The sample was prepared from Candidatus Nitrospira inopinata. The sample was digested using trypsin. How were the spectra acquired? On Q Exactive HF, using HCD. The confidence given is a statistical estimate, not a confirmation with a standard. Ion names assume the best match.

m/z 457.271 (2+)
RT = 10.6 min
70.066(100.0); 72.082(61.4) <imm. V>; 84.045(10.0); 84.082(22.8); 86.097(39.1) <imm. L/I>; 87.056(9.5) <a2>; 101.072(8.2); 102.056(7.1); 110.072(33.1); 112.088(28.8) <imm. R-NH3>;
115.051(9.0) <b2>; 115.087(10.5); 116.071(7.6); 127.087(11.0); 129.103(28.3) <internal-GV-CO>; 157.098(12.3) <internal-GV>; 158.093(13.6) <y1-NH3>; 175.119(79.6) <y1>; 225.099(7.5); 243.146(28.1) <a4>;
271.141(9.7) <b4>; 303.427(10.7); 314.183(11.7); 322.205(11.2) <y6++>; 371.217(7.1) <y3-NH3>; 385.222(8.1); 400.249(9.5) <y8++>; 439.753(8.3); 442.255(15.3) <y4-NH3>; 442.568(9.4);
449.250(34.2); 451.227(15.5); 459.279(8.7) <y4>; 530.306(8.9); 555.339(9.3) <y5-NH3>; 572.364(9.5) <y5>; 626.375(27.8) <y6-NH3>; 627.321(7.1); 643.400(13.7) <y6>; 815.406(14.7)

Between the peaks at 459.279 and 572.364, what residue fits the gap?
The match is leucine or isoleucine (L/I): gap 113.085, residue mass 113.084.

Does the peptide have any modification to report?
The answer is no.

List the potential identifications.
{"GGGVALAGRR": "firm"}